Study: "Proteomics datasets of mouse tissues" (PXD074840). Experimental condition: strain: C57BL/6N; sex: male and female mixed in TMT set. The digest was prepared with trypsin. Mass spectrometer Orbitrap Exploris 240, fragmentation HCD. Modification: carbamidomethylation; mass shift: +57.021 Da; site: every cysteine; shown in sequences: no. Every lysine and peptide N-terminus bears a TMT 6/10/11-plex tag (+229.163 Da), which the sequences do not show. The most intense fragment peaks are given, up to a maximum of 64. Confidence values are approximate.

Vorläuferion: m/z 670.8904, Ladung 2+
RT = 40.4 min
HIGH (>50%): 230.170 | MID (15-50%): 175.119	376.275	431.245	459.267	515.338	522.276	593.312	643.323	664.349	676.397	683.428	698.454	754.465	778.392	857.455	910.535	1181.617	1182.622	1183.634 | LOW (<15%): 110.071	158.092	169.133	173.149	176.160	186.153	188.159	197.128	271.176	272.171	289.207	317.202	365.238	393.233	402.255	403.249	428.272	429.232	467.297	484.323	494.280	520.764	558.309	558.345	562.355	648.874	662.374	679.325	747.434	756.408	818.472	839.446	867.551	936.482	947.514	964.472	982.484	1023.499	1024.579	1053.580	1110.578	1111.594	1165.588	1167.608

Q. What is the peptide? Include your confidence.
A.
- SNPDITPVLR 0.99

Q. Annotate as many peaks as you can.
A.
230.17 tag ion
175.12 y1
643.32 b4
698.45 y6
910.54 y8
431.25 b2
857.46 b6
756.41 b5
317.20 b1
484.32 y4
271.18 y2-NH3
467.30 y4-NH3
1024.58 y9
403.25 a2
1053.58 b8
662.37 parent-NH3²⁺
158.09 y1-NH3
839.45 b6-H2O
289.21 a1
Likely also present: YEAANWK, 2+, precursor 670.37. Ions: y1 376.28, b2 522.28, y2 562.36, b3 593.31, b4 664.35, y3 676.40, y4 747.43, b5 778.39, y5 818.47, y6 947.51, b6 964.47